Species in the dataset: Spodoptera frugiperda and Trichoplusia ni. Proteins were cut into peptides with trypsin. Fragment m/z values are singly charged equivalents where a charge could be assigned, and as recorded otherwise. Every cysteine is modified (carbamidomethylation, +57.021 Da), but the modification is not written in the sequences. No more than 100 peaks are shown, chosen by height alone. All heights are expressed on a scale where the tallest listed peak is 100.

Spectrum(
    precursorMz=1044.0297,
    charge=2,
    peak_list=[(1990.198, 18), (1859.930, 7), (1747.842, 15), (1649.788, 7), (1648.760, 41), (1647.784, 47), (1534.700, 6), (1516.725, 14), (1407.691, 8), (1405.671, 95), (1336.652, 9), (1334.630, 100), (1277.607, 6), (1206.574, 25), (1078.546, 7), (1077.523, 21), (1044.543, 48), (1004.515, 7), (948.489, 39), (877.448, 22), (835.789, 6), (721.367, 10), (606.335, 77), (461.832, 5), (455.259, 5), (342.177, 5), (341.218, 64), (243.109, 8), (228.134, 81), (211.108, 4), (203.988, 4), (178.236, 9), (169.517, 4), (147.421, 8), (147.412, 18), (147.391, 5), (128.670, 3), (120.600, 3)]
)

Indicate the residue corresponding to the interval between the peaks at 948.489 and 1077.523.
Here the gap is 129.034, a match for glutamate (E) with its residue mass of 129.043.

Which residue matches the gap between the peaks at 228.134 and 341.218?
Observed 113.084, residue mass 113.084, matched to leucine or isoleucine (L/I).

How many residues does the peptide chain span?
Number of residues: 21.

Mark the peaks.
ion	m/z
b2-NH3	211.108
b2	228.134
internal NQ	243.109
b3	341.218
internal VNQ	342.177
internal QLVN	455.259
y6	606.335
y7	721.367
y9	877.448
y10	948.489
y11	1077.523
y12	1206.574
y13	1277.607
y14	1334.630
y15	1405.671
y17	1647.784
b19-H2O	1747.842
y19	1859.930

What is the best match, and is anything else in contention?
VQLVNQAGAEEAGVDGGGLFR
Match confidence: confident

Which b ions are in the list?
b2 and b3.

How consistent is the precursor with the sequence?
Calculation gives m/z 1044.0294, hence an error of +0.2 ppm.

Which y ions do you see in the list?
y6, y7, y9, y10, y11, y12, y13, y14, y15, y17 and y19.